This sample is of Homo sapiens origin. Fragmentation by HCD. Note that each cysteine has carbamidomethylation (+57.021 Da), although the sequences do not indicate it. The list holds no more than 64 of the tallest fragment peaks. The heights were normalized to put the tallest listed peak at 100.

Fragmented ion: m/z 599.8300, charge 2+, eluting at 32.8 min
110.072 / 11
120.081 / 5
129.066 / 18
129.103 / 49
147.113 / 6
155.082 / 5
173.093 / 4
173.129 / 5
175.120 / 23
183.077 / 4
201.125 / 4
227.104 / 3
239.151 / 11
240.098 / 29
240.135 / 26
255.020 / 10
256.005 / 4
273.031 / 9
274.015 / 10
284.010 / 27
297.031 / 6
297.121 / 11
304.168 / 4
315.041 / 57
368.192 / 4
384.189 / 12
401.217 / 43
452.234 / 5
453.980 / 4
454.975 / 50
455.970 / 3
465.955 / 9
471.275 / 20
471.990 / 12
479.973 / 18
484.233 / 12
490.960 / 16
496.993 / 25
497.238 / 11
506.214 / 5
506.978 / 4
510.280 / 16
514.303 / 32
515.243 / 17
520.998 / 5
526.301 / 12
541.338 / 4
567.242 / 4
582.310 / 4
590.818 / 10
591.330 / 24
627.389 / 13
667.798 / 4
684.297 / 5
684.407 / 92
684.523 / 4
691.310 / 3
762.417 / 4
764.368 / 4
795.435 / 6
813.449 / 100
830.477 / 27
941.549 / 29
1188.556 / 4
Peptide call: QEKEGILPER
Conf.: 0.99
Formula: C51H87N15O18; Precursor error: +8.4 ppm; Source protein: Alpha-endosulfine (ENSA, O43768); Residues: 22-31; Observed mass: 1197.645 Da; Order taken from the database: Q1-E2
Explained peaks: 175.12 y1; 227.10 int. PE; 240.10 b2-H2O; 304.17 y2; 368.19 b3-H2O; 384.19 y3-NH3; 401.22 y3; 471.28 y8++; 497.24 b4-H2O; 514.30 y4; 515.24 b4; 590.82 prec-H2O++; 627.39 y5; 684.41 y6; 795.44 y7-H2O; 813.45 y7; 941.55 y8